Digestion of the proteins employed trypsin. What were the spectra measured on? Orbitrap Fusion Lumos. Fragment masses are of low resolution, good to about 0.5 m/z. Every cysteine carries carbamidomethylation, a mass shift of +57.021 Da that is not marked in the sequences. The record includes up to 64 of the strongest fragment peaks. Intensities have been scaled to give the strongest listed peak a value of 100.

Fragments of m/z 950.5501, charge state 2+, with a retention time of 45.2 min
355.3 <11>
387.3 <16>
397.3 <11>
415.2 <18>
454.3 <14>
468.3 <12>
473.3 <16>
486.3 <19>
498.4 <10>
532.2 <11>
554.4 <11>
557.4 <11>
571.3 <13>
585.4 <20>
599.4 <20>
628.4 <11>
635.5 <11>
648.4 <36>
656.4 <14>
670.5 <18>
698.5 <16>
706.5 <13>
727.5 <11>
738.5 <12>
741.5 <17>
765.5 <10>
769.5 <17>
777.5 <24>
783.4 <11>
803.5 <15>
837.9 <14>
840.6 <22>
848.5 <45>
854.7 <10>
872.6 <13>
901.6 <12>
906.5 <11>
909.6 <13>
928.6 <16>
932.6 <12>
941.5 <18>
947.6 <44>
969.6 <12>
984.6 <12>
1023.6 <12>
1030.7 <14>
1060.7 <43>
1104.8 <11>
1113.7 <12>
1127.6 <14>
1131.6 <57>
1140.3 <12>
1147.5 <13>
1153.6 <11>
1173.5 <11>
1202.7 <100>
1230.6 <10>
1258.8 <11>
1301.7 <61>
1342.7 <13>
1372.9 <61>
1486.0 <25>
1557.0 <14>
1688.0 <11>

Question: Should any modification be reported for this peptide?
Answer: The answer is no.

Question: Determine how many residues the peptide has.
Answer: The peptide has 19 residues.

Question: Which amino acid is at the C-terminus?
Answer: That is arginine (R).

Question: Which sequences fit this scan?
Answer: IVMALAVAALVAEGTTTIR (firm)

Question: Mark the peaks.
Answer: 648.4 [y6]; 777.5 [y7]; 848.5 [y8]; 947.6 [y9]; 1060.7 [y10]; 1131.6 [y11]; 1202.7 [y12]; 1301.7 [y13]; 1372.9 [y14]; 1486.0 [y15]; 1557.0 [y16]; 1688.0 [y17]; 415.2 [b4]; 599.4 [b6]; 698.5 [b7]; 769.5 [b8]; 840.6 [b9]; 1113.7 [y11-H2O]; 397.3 [b4-H2O]; 387.3 [a4]; 670.5 [a7]; 741.5 [a8]; 941.5 [parent-H2O^2]

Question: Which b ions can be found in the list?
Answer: b4, b6, b7, b8 and b9.

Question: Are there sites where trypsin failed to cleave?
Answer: Zero missed sites.